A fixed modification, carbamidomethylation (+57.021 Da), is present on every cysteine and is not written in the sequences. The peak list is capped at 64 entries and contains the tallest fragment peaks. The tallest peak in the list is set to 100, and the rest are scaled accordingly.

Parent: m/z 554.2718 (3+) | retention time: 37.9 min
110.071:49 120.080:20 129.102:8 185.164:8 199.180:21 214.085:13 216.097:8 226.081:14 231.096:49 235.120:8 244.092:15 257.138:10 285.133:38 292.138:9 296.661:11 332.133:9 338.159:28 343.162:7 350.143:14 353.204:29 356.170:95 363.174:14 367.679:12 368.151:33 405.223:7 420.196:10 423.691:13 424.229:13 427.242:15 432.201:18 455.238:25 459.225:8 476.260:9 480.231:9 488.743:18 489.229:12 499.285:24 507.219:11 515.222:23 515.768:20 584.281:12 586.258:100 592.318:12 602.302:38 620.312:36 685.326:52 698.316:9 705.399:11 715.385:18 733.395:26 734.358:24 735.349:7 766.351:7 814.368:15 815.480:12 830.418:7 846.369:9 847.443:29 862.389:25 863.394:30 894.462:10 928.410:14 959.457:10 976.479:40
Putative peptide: LPGHAGSINEVAFHPD 0.99
Modified residues: none; Molecular formula: C74H109N21O23; Theoretical neutral mass: 1659.8005 Da; Precursor error: -4.2 ppm; Matched intensity: 67%; From protein: U5 small nuclear ribonucleoprotein 40 kDa protein (SNRNP40, Q96DI7); Residues: 323-338; Organism: Homo sapiens; Neutral mass: 1659.794 Da; Residues whose order the peaks leave open: L1-H4, G6-S7, P15-D16
Fragment matches:
110.071 49 imm. H
120.080 20 imm. F
129.102 8 unknown
185.164 8 unknown
199.180 21 unknown
214.085 13 unknown
216.097 8 AGS internal
226.081 14 NE-H2O internal
231.096 49 y2+
235.120 8 unknown
244.092 15 NE internal
257.138 10 FH-CO internal
285.133 38 FH internal
292.138 9 PGH internal
296.661 11 unknown
332.133 9 unknown
338.159 28 unknown
343.162 7 unknown
350.143 14 y3-H2O+
353.204 29 unknown
356.170 95 AFH internal
363.174 14 PGHA internal
367.679 12 unknown
368.151 33 y3+
405.223 7 b4+
420.196 10 PGHAG internal
423.691 13 unknown
424.229 13 unknown
427.242 15 unknown
432.201 18 unknown
455.238 25 VAFH internal
459.225 8 unknown
476.260 9 b5+
480.231 9 b10-NH3++
488.743 18 b10++
489.229 12 unknown
499.285 24 unknown
507.219 11 unknown
515.222 23 y4+
515.768 20 unknown
584.281 12 unknown
586.258 100 y5+
592.318 12 a7+
602.302 38 b7-H2O+
620.312 36 b7+
685.326 52 y6+
698.316 9 unknown
705.399 11 a8+
715.385 18 b8-H2O+
733.395 26 b8+
734.358 24 unknown
735.349 7 unknown
766.351 7 unknown
814.368 15 y7+
815.480 12 unknown
830.418 7 b9-NH3+
846.369 9 unknown
847.443 29 b9+
862.389 25 unknown
863.394 30 unknown
894.462 10 unknown
928.410 14 y8+
959.457 10 b10-NH3+
976.479 40 b10+

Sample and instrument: Taxonomy: Homo sapiens. Fragmentation type: HCD.